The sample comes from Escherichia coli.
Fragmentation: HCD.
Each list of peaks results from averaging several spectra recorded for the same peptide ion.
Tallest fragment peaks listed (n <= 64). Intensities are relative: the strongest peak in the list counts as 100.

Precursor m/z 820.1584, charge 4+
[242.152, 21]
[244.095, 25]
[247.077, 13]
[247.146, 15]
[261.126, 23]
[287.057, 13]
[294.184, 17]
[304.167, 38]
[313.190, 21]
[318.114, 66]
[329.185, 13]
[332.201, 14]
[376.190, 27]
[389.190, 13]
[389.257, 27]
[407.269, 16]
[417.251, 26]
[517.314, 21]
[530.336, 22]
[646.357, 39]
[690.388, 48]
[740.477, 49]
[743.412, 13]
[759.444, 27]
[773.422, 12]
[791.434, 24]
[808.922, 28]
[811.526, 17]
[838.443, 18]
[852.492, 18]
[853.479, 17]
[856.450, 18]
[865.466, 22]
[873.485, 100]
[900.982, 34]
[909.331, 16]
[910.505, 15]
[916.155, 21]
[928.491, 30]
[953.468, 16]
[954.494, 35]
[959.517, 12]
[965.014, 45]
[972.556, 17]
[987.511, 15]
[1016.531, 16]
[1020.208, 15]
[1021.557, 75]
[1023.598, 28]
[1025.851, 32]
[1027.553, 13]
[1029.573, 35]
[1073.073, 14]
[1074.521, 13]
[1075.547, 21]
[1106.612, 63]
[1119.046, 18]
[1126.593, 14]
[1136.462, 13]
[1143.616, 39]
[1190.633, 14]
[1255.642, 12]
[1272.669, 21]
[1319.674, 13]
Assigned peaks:
  294.184 y2
  407.269 y3
  690.388 y6
  791.434 y7
  928.491 y8
  1027.553 y9
  1190.633 y10
  1319.674 y11
  838.443 y14++
  1016.531 y17++
  1073.073 y18++
  916.155 y24+++
  954.494 y25+++
  987.511 y26+++
  1025.851 y27+++
  318.114 b3
  389.257 y3-H2O
  773.422 y7-H2O
  376.190 internal DLF
Hits:
1. AMDVDGMGDKIIDQLVEKEYVHTPADLFK, probability 0.99
Mods: none
Molecular formula: C145H229N35O47S2
Theoretical neutral mass: 3276.6047 Da
Explained intensity: 28%
Organism: Escherichia coli
Order taken from the database: A1-M2, G6-I11, D13-L15, V16-K18, P24-D26, F28-K29